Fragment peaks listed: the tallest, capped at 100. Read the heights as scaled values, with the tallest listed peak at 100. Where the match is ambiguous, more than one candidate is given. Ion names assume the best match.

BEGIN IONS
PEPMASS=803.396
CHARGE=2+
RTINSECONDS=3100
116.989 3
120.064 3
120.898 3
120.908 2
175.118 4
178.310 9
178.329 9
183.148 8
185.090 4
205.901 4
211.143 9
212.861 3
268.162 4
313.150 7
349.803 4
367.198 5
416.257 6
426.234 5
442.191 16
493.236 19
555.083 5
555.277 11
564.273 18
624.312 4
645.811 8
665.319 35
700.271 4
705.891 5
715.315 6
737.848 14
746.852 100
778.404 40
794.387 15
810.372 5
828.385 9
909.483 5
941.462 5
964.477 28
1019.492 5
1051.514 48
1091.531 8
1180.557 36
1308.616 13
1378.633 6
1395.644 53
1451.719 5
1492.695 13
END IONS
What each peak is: 175.118 is y1, 183.148 is a2, 185.090 is int. PS, 211.143 is b2, 313.150 is int. PSQ, 426.234 is b4, 442.191 is int. PSQE, 493.236 is y5, 555.277 is b5, 564.273 is y6, 645.811 is y12-H2O++, 665.319 is y7, 737.848 is y14-H2O++, 746.852 is y14++, 778.404 is y8, 794.387 is p-H2O++, 810.372 is b7-H2O, 828.385 is b7, 941.462 is b8, 964.477 is y9, 1051.514 is y10, 1180.557 is y11, 1308.616 is y12, 1395.644 is y13, 1492.695 is y14
Interpretation: IPSQESWLTAGSSSR
Confidence: confident, 99%
Modified residues: none
Elemental formula: C68H108N20O25
Monoisotopic mass: 1604.7794 Da
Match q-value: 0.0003
Observed mass: 1604.777 Da
Order taken from the database: G11-S14

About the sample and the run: The study covers Yarrowia lipolytica and Rhodotorula toruloides. Conditions of this sample: strain: IFO0880; material: cells; method: label-free data-dependent acquisition, Orbitrap Fusion Lumos. enzyme=trypsin. Peptides were fragmented with HCD.